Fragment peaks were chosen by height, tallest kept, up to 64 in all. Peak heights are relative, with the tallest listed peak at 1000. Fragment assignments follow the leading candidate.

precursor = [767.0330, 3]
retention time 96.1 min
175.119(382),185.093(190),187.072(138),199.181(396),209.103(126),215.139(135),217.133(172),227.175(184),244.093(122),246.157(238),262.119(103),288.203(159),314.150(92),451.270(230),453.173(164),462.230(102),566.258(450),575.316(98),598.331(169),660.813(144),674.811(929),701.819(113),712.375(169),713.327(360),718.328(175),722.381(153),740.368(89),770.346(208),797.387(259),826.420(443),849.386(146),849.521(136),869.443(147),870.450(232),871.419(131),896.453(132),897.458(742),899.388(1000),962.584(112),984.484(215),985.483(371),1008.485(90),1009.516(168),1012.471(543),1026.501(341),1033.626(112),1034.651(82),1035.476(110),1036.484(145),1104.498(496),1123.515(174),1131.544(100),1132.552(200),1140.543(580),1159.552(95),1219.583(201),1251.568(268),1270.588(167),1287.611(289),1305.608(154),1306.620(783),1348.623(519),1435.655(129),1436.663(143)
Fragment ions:
ion	m/z
y1 +R	175.12
y2 +I	288.20
y3 +Y	451.27
y4 +F	598.33
y5 +N	712.38
y6 +N	826.42
y7 +A	897.46
y8 +E	1026.50
y9 +N	1140.54
y10 +F	1287.61
b2 +HA	209.10
b4 +ED	453.17
b5 +I	566.26
b6 +F	713.33
b7 +G	770.35
b8 +E	899.39
b9 +L	1012.47
b10 +F	1159.55
b12^2 +NE	701.82
y8-18	1008.49
y9-17	1123.52
y10-17	1270.59
a9	984.48
a10	1131.54
int. GE	187.07
int. NE	244.09
int. FN	262.12
Assignment: HAEDIFGELFNEANNFYIR (firm)
Theoretical neutral mass: 2298.0705 Da; Protein's organism: Homo sapiens; Observed mass: 2298.077 Da; Residues whose order the peaks leave open: H1-A2, E3-D4

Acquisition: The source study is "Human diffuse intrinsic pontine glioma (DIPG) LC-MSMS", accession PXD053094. The specimen is from Homo sapiens. Sample details: material: anti-Flag immunoprecipitate from whole-cell lysate; extract: Flag affinity pull-down, SDS-PAGE gel bands. Digestion was done with trypsin. Mass spectrometer: Q Exactive HF. Fragmentation method: HCD.